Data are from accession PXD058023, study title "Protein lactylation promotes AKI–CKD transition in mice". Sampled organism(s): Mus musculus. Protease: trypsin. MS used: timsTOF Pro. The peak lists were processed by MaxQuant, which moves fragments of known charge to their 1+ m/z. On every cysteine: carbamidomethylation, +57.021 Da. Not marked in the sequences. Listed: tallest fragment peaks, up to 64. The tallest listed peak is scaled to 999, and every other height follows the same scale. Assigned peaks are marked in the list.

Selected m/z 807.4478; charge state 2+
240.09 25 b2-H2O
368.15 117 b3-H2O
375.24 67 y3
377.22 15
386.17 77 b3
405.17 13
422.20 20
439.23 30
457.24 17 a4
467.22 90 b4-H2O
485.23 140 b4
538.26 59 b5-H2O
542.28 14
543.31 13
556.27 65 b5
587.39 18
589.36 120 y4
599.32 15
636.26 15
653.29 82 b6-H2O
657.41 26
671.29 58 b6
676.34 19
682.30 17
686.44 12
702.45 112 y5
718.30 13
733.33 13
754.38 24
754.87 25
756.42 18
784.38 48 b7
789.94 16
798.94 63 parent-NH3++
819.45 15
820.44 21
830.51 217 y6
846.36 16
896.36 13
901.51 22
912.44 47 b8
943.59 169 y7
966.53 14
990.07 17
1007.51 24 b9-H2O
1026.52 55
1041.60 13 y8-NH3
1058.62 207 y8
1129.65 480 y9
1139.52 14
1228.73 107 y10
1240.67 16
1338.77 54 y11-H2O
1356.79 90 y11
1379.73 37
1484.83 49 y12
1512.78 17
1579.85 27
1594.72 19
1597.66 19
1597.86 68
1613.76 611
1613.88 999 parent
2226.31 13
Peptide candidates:
1) EQQVADLQLK(+86.04)LSR - 90%
Elemental formula: C69H120N20O24 | Calculated monoisotopic mass: 1612.8784 Da | Error: +1.6 ppm | Bonds covered: 10 of 12 | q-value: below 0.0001 | Protein's organism: Mus musculus | Measured neutral mass: 1612.881 Da | Order not shown by the fragments: L11-R13